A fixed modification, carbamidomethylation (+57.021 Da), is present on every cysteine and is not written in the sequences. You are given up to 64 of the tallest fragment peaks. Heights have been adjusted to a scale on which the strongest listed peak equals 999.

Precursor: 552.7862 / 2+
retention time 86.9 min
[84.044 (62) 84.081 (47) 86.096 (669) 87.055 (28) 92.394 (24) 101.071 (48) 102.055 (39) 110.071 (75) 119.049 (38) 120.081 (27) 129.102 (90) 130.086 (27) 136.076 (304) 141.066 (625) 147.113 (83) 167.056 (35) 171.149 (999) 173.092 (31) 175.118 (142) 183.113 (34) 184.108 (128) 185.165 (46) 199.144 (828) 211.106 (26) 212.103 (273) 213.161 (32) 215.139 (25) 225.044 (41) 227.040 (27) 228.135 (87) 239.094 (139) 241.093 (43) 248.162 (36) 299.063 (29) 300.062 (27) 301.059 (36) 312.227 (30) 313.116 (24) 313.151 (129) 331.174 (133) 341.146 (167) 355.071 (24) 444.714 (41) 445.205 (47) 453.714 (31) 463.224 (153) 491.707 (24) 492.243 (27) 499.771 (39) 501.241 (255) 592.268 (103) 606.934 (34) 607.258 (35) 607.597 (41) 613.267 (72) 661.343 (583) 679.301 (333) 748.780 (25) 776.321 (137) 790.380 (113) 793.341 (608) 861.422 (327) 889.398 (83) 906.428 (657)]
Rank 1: VVINSENSSR
Confidence in the match: 99%
Mods: none | Calculated mass: 1103.5571 Da | Precursor mass error: +0.7 ppm | Share of listed intensity explained: 56% | Cleavages seen: 6 of 9 | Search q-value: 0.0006 | Observed mass: 1103.558 Da | Stretches of unproven order: N7-S9
Assignments:
[84.044 (62)(imm(E-H2O)) 84.081 (47)(?) 86.096 (669)(imm(L/I)) 87.055 (28)(imm(N)) 92.394 (24)(?) 101.071 (48)(?) 102.055 (39)(imm(E)) 110.071 (75)(?) 119.049 (38)(?) 120.081 (27)(?) 129.102 (90)(?) 130.086 (27)(?) 136.076 (304)(?) 141.066 (625)(?) 147.113 (83)(?) 167.056 (35)(?) 171.149 (999)(a2) 173.092 (31)(?) 175.118 (142)(y1) 183.113 (34)(?) 184.108 (128)(?) 185.165 (46)(int VI-CO) 199.144 (828)(b2) 211.106 (26)(?) 212.103 (273)(?) 213.161 (32)(int VI) 215.139 (25)(?) 225.044 (41)(?) 227.040 (27)(?) 228.135 (87)(int IN) 239.094 (139)(?) 241.093 (43)(?) 248.162 (36)(?) 299.063 (29)(?) 300.062 (27)(?) 301.059 (36)(?) 312.227 (30)(b3) 313.116 (24)(?) 313.151 (129)(?) 331.174 (133)(y3-H2O) 341.146 (167)(?) 355.071 (24)(?) 444.714 (41)(y8-H2O^2) 445.205 (47)(y8-NH3^2) 453.714 (31)(y8^2) 463.224 (153)(y4) 491.707 (24)(?) 492.243 (27)(?) 499.771 (39)(?) 501.241 (255)(?) 592.268 (103)(y5) 606.934 (34)(?) 607.258 (35)(?) 607.597 (41)(?) 613.267 (72)(?) 661.343 (583)(?) 679.301 (333)(y6) 748.780 (25)(?) 776.321 (137)(y7-NH3) 790.380 (113)(?) 793.341 (608)(y7) 861.422 (327)(?) 889.398 (83)(y8-NH3) 906.428 (657)(y8)]

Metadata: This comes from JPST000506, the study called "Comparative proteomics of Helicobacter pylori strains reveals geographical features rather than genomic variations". Conditions of this sample: organism: Helicobacter pylori. The digesting enzyme was trypsin.